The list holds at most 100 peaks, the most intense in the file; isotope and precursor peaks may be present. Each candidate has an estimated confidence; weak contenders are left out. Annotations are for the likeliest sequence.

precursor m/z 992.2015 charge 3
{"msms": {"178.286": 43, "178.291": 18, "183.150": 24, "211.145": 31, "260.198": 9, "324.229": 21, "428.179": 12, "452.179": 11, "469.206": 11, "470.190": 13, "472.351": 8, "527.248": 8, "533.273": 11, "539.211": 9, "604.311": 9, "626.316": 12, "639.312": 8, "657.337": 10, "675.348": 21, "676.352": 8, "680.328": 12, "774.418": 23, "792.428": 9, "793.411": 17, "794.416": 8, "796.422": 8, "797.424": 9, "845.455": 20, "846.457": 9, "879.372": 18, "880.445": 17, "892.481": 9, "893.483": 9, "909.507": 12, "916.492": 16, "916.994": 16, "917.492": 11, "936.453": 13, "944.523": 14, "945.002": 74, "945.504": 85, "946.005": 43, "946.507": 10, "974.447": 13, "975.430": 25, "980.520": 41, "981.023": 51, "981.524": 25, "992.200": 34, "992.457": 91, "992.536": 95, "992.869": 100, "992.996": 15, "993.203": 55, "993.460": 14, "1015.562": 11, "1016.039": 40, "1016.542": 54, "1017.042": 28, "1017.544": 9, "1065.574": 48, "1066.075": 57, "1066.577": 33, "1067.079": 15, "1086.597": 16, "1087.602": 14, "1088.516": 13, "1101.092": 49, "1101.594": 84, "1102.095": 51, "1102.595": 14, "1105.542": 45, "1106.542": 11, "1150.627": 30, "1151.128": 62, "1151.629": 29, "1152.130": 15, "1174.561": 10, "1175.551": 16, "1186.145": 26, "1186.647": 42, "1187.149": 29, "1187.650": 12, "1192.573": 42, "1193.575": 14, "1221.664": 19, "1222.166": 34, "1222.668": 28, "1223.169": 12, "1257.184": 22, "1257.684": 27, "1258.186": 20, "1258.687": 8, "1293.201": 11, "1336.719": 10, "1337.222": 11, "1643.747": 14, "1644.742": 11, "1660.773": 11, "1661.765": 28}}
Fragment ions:
* 260.198 = y2
* 472.351 = y4
* 916.492 = y16^2+
* 945.002 = y17^2+
* 980.520 = y18^2+
* 1016.039 = y19^2+
* 1065.574 = y20^2+
* 1101.092 = y21^2+
* 1150.627 = y22^2+
* 1186.145 = y23^2+
* 1221.664 = y24^2+
* 1257.184 = y25^2+
* 533.273 = b6
* 604.311 = b7
* 675.348 = b8
* 774.418 = b9
* 845.455 = b10
* 944.523 = b11
* 1015.562 = b12
* 1086.597 = b13
* 657.337 = b8-H2O
* 992.200 = p^3+
* 676.352 = b8 M+1
* 846.457 = b10 M+1
* 916.994 = y16^2+ M+1
* 917.492 = y16^2+ M+2
* 945.504 = y17^2+ M+1
* 946.005 = y17^2+ M+2
* 946.507 = y17^2+ M+3
* 981.023 = y18^2+ M+1
* 981.524 = y18^2+ M+2
* 992.536 = p^3+ M+1
* 992.869 = p^3+ M+2
* 993.203 = p^3+ M+3
* 1016.542 = y19^2+ M+1
* 1017.042 = y19^2+ M+2
* 1017.544 = y19^2+ M+3
* 1066.075 = y20^2+ M+1
* 1066.577 = y20^2+ M+2
* 1067.079 = y20^2+ M+3
* 1087.602 = b13 M+1
* 1101.594 = y21^2+ M+1
* 1102.095 = y21^2+ M+2
* 1102.595 = y21^2+ M+3
* 1151.128 = y22^2+ M+1
* 1151.629 = y22^2+ M+2
* 1152.130 = y22^2+ M+3
* 1186.647 = y23^2+ M+1
* 1187.149 = y23^2+ M+2
* 1187.650 = y23^2+ M+3
* 1222.166 = y24^2+ M+1
* 1222.668 = y24^2+ M+2
* 1223.169 = y24^2+ M+3
* 1257.684 = y25^2+ M+1
* 1258.186 = y25^2+ M+2
* 1258.687 = y25^2+ M+3
Candidates, best first: {"FGVSAAAAVAVAAGPVEAAEE[Methyl]KTEFDVILK": 0.30, "FGVSAAAAVAVAAGPVEAAEEKTE[Methyl]FDVILK": 0.30, "FGVSAAAAVAVAAGPVEAAE[Methyl]EKTEFDVILK": 0.15, "FGVSAAAAVAVAAGPVEAAEEKTEFD[Methyl]VILK": 0.10}
Too few site-determining ions to place the modification firmly.
Measured neutral mass: 2973.583 Da

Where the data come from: The sample derives from Escherichia coli. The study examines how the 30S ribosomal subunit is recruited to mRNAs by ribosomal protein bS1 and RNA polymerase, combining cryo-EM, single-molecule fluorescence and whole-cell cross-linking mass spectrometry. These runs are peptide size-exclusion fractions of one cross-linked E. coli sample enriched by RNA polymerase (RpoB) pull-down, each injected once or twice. The sample: fraction: peptide SEC fraction 6. The digest was prepared with trypsin. The fragmentation method was HCD, and the measurements were made on Orbitrap Fusion Lumos.